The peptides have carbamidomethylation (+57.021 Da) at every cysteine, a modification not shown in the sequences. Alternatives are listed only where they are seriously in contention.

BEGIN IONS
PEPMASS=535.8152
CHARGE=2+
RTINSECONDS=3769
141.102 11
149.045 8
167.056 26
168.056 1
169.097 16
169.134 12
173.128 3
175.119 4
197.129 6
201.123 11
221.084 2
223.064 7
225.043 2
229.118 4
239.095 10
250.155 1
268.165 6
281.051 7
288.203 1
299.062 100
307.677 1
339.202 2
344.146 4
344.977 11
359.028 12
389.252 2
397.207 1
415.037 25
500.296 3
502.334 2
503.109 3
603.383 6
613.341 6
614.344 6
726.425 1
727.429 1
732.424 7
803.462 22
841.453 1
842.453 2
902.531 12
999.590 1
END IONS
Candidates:
* APVAETLTLR	0.99
Mods: none | Theoretical neutral mass: 1069.6132 Da | Bonds covered: 9 of 9 | Organism: Chlamydomonas reinhardtii | Measured neutral mass: 1069.616 Da | Stretches of unproven order: none
Labelled peaks: 141.10 [a2], 169.10 [b2], 175.12 [y1], 250.16 [b3-18], 268.17 [b3], 288.20 [y2], 339.20 [b4], 389.25 [y3], 397.21 [internal PVAE], 500.30 [y9^2], 502.33 [y4], 603.38 [y5], 732.42 [y6], 803.46 [y7], 902.53 [y8], 999.59 [y9]

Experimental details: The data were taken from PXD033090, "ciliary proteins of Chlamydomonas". Organism of origin: Chlamydomonas reinhardtii. Experimental condition: strain: 21gr (CC-1690, mt+); genotype: wild type; material: cilia. Proteolysis: trypsin. Which instrument and fragmentation? Q Exactive HF and HCD.